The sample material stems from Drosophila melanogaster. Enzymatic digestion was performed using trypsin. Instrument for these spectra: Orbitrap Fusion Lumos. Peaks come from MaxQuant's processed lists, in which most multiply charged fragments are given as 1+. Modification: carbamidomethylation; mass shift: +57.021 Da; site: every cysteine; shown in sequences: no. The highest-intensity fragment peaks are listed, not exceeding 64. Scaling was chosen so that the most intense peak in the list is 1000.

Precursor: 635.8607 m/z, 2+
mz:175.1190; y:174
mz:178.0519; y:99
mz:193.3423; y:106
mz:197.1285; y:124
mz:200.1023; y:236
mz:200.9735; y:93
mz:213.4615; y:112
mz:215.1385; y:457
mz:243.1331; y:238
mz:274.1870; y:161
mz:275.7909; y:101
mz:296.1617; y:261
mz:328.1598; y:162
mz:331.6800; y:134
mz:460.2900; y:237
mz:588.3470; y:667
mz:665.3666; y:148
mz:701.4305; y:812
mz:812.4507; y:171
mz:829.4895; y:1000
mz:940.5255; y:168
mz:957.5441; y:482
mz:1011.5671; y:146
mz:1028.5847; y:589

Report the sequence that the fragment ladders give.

The precursor m/z of 635.8607 at charge 2+ translates to a neutral mass of 1269.707 Da.

Starting from water plus a proton (19.018), the y series reads from the C-terminus:
y1 175.1190: +156.1012 = R
y2 274.1870: +99.0680 = V
y4 460.2900: +186.1030 = possibly S + V (order not shown)
y5 588.3470: +128.0570 = Q
y6 701.4305: +113.0835 = L/I
y7 829.4895: +128.0590 = Q
y8 957.5441: +128.0546 = Q
y9 1028.5847: +71.0406 = A
Last y ion to whole peptide (MH+): 242.13 = possibly E + L/I, or K + N (order not shown)

That gives <gap 242.13>AQQLQ<gap 186.1030>VR; these steps do not settle the rest. I and L are not distinguished.

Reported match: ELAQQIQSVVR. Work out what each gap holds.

EL weighs 242.127, for the gap of 242.13.
SV weighs 186.100, for the gap of 186.1030.
Calculated mass 1269.704 Da; observed 1269.707 Da.

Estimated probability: 0.99
Explained peaks: {"y1": 175.1190, "internal AQ": 200.1023, "a2": 215.1385, "b2": 243.1331, "y2": 274.1870, "b3-H2O": 296.1617, "internal AQQ": 328.1598, "y4": 460.2900, "y5": 588.3470, "b6-H2O": 665.3666, "y6": 701.4305, "y7": 829.4895, "y8-NH3": 940.5255, "y8": 957.5441, "y9-NH3": 1011.5671, "y9": 1028.5847}